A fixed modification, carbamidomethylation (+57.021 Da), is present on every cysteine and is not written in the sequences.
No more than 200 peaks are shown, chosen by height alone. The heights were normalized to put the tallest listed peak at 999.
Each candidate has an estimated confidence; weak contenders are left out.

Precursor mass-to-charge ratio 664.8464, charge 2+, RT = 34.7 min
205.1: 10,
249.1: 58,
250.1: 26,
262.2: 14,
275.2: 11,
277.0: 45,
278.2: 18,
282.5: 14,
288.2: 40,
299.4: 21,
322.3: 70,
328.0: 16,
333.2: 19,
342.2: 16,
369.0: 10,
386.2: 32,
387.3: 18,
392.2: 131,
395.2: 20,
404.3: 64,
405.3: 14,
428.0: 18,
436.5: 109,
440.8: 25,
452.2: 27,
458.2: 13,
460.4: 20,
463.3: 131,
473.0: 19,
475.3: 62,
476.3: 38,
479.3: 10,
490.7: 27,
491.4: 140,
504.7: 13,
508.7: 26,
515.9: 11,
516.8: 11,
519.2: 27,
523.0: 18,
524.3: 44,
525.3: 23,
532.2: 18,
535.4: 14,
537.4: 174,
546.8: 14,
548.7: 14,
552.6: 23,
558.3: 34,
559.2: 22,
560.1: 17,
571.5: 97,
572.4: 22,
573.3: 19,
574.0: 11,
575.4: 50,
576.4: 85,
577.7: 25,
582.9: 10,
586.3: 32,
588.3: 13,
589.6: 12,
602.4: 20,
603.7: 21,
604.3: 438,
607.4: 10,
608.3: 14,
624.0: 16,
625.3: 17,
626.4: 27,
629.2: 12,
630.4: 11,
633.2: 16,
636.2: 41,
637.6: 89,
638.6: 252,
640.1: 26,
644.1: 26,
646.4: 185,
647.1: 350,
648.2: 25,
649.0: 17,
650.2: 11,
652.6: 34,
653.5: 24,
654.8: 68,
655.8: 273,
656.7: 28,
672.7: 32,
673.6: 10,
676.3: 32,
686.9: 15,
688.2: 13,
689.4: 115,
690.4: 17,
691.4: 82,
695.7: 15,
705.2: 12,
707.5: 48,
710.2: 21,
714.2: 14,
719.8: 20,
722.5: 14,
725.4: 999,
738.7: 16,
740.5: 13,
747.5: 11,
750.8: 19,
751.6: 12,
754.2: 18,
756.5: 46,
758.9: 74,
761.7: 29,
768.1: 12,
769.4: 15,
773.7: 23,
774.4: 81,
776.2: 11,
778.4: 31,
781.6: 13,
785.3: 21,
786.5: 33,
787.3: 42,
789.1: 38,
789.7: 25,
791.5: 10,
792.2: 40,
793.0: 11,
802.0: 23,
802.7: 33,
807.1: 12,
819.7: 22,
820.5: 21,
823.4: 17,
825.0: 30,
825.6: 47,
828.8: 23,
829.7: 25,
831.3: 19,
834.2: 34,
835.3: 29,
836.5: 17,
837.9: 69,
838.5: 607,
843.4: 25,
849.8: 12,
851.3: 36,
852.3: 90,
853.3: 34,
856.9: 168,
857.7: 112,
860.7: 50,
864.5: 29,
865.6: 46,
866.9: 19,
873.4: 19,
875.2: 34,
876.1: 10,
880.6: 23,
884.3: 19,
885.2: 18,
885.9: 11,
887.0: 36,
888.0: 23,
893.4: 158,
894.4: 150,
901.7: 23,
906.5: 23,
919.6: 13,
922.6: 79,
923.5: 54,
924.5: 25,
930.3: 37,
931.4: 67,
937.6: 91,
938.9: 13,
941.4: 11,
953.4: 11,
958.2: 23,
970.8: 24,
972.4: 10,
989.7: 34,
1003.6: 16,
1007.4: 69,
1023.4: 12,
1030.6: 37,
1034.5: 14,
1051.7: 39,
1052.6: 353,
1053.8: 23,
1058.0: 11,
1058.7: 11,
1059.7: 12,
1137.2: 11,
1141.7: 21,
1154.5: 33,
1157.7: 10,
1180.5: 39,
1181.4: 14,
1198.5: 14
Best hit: YLDVLSTTNFR
Estimated probability: 99%
Chemical formula: C60H93N15O19
Calculated monoisotopic mass: 1327.6772 Da
Mass error: +0.8 ppm
Intensity explained: 44%
Backbone bonds with an ion: 9 of 10
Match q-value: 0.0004
Neutral mass: 1327.678 Da
Stretches of unproven order: Y1-L2
Fragment annotation: y2 at 322.3, b3 at 392.2, y3 at 436.5, a4 at 463.3, b4 at 491.4, y4 at 537.4, a5 at 576.4, b5 at 604.3, y5 at 638.6, precursor-H2O^2 at 655.8, b6 at 691.4, y6 at 725.4, b7-H2O at 774.4, y7 at 838.5, b8 at 893.4, y8 at 937.6, b9 at 1007.4, y9 at 1052.6, b10 at 1154.5

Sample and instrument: The study's record names Acetobacterium wieringae and Anaerotignum neopropionicum DSM 3847. The protease used was trypsin. For these measurements the instrument was LTQ Orbitrap and fragmentation was done by CID. The fragment scans are low resolution (about ±0.5 m/z).